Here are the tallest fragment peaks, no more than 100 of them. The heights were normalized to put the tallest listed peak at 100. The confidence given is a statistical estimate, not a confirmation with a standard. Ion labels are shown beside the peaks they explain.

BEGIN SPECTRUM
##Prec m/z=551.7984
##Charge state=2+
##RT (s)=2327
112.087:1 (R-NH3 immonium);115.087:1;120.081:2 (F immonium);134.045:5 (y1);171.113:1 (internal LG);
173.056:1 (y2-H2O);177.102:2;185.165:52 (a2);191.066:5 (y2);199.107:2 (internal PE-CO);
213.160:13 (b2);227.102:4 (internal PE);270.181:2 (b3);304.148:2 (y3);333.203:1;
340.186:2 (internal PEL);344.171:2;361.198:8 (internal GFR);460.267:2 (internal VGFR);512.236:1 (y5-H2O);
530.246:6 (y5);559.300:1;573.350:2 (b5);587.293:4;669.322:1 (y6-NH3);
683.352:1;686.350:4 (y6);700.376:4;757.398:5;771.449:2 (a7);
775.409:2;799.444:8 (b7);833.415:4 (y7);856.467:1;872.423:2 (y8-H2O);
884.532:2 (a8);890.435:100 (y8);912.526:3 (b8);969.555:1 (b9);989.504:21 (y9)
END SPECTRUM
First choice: IVGFRPELGD
Est. probability: 99%
Molecular formula: C50H79N13O15
Theoretical neutral mass: 1101.5819 Da
Cleavages seen: 8 of 9
Species: Homo sapiens

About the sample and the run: Origin (species): Homo sapiens. These are HCD spectra.